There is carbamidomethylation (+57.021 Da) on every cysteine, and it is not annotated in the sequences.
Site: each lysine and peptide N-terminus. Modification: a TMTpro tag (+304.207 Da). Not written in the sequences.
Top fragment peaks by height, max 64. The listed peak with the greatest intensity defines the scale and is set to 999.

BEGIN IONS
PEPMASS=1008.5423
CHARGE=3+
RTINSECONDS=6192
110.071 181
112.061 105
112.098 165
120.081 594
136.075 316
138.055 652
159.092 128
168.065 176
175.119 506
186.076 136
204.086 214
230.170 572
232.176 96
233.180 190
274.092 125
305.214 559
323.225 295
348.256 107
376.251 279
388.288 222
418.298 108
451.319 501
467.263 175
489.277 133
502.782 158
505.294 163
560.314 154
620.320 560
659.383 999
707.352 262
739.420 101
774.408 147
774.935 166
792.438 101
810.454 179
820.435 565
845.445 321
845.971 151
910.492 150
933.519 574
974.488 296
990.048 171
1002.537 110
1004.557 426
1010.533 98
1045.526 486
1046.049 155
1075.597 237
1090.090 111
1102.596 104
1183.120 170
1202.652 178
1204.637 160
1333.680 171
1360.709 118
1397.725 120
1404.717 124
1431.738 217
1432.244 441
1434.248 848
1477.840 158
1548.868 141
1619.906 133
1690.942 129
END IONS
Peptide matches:
1) AEDSLLAAEEAAAKAEADVASLNR [firm]
PTMs: only the fixed ones | Elemental formula: C116[13C]14H217N31[15N]4O46 | Error: -0.6 ppm | Intensity explained: 59% | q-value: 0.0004 | From protein: Isoform 6 of Tropomyosin alpha-1 chain (TPM1, P09493-6) | Protein positions: 67-90 | Organism: Homo sapiens | Order not fixed by the main ion series: S21-N23
Ion assignments: {"175.119": "y1", "489.277": "y4", "560.314": "y5", "659.383": "y6", "774.408": "y7", "845.445": "y8", "974.488": "y9", "1045.526": "y10", "1477.840": "y11", "739.420": "y11^2", "1548.868": "y12", "774.935": "y12^2", "1619.906": "y13", "810.454": "y13^2", "1690.942": "y14", "845.971": "y14^2", "910.492": "y15^2", "1010.533": "y17^2", "1046.049": "y18^2", "1102.596": "y19^2", "1202.652": "y21^2", "376.251": "b1", "505.294": "b2", "620.320": "b3", "707.352": "b4", "820.435": "b5", "933.519": "b6", "1004.557": "b7", "1075.597": "b8", "1204.637": "b9", "1333.680": "b10", "1404.717": "b11", "990.048": "b14^2", "1090.090": "b16^2", "1183.120": "b18^2", "348.256": "a1", "792.438": "a5", "1002.537": "prec-H2O^3", "305.214": "cleaved tag"}

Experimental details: The analysed material came from Homo sapiens. Proteins were digested with trypsin. How were the spectra acquired? On Orbitrap Exploris 480, using HCD.